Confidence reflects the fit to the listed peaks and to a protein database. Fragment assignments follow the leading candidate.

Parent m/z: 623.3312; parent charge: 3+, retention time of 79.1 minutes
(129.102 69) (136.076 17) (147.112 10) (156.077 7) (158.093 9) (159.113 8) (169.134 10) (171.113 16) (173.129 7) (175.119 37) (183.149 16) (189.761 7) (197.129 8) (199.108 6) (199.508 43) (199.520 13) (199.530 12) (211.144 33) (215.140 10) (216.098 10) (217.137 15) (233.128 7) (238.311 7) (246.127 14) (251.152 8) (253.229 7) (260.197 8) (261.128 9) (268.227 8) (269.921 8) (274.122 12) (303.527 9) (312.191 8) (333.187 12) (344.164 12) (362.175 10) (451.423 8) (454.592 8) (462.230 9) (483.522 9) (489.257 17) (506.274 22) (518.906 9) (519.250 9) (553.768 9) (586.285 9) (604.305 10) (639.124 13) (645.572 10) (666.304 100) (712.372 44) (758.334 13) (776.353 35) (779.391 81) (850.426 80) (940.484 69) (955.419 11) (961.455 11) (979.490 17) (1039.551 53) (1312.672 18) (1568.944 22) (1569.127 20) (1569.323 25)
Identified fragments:
175.12  y1
333.19  y3
462.23  y4
712.37  y6
940.48  y8
1039.55  y9
1312.67  y11
199.11  b2
312.19  b3
158.09  y1-NH3
171.11  a2
Peptide candidates:
1. TPLMLC[Carbamidomethyl]IVLDHLESAR	very high, 99%
PTMs: carbamidomethylation on C6
Formula: C81H138N22O24S2
Monoisotopic mass: 1866.9696 Da
Mass error: +1.2 ppm
Share of listed intensity explained: 23%
Bond coverage: 9 of 15
Protein's organism: Schistosoma mansoni
Residues the ladder does not order: T1-P2, M4-L5, C6-I7, L9-D10, H11-L12, S14-A15

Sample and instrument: The biological source of the sample is Schistosoma mansoni. Recorded for this sample: material: esophageal fragment; time: adult, 45 days after mouse infection. Cleaved with trypsin.